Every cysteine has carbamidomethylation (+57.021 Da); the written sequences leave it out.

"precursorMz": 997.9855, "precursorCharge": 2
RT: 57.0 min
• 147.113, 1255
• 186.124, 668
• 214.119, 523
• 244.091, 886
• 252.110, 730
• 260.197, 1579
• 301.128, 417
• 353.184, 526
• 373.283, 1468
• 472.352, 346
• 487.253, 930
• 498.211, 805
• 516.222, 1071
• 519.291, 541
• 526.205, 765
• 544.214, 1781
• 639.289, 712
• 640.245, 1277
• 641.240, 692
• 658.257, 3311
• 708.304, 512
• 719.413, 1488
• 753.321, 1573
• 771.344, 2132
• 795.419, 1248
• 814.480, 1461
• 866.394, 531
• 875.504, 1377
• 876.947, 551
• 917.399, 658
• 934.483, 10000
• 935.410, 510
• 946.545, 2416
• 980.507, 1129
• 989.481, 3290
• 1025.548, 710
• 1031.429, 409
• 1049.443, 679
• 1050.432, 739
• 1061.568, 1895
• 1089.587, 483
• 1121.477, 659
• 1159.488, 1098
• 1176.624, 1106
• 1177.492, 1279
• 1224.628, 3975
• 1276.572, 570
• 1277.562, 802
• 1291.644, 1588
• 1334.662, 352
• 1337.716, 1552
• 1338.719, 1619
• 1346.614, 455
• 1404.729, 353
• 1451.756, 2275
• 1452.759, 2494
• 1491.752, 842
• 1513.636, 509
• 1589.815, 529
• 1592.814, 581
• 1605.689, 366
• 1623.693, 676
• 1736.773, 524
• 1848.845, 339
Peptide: ENYHNIYDAGVSCVLLK (almost certain)
Elemental formula: C88H135N23O28S
Calculated mass: 1993.9568 Da
Precursor mass error: -0.2 ppm
Intensity explained: 59%
Cleavages seen: 13 of 16
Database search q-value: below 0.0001
Protein: CFEM domain-containing protein (SMACR_09018, A0A8S9A0V9)
Residues: 55-71
Taxon: Sordaria macrospora
Neutral mass: 1993.956 Da
Cleavage: one end was not made by the enzyme
Interpreted peaks:
• 147.113, 1255 y(1)+
• 186.124, 668 ?
• 214.119, 523 ?
• 244.091, 886 b(2)+
• 252.110, 730 int(HN)
• 260.197, 1579 y(2)+
• 301.128, 417 int(YH)
• 353.184, 526 ?
• 373.283, 1468 y(3)+
• 472.352, 346 y(4)+
• 487.253, 930 ?
• 498.211, 805 ?
• 516.222, 1071 b(8)-H2O++
• 519.291, 541 ?
• 526.205, 765 b(4)-H2O+
• 544.214, 1781 b(4)+
• 639.289, 712 ?
• 640.245, 1277 b(5)-H2O+
• 641.240, 692 b(5)-NH3+
• 658.257, 3311 b(5)+
• 708.304, 512 ?
• 719.413, 1488 y(6)+
• 753.321, 1573 b(6)-H2O+
• 771.344, 2132 b(6)+
• 795.419, 1248 ?
• 814.480, 1461 ?
• 866.394, 531 ?
• 875.504, 1377 y(8)+
• 876.947, 551 ?
• 917.399, 658 ?
• 934.483, 10000 ?
• 935.410, 510 ?
• 946.545, 2416 y(9)+
• 980.507, 1129 ?
• 989.481, 3290 precursor-NH3++
• 1025.548, 710 ?
• 1031.429, 409 b(8)-H2O+
• 1049.443, 679 b(8)+
• 1050.432, 739 ?
• 1061.568, 1895 y(10)+
• 1089.587, 483 ?
• 1121.477, 659 ?
• 1159.488, 1098 b(10)-H2O+
• 1176.624, 1106 ?
• 1177.492, 1279 b(10)+
• 1224.628, 3975 y(11)+
• 1276.572, 570 b(11)+
• 1277.562, 802 ?
• 1291.644, 1588 ?
• 1334.662, 352 ?
• 1337.716, 1552 y(12)+
• 1338.719, 1619 y(12)+ 13C
• 1346.614, 455 ?
• 1404.729, 353 ?
• 1451.756, 2275 y(13)+
• 1452.759, 2494 y(13)+ 13C
• 1491.752, 842 ?
• 1513.636, 509 ?
• 1589.815, 529 ?
• 1592.814, 581 ?
• 1605.689, 366 b(14)-NH3+
• 1623.693, 676 ?
• 1736.773, 524 ?
• 1848.845, 339 b(16)+

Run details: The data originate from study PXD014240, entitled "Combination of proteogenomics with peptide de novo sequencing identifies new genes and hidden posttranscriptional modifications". The sample is from Sordaria macrospora. Recorded for this sample: strain: R19027 (wild type); genotype: wild type; genome: PRJNA391581; material: mycelium; time: 7 days; medium: BMM liquid medium; method: trypsin digestion, pH 8. Proteolytic enzyme: trypsin.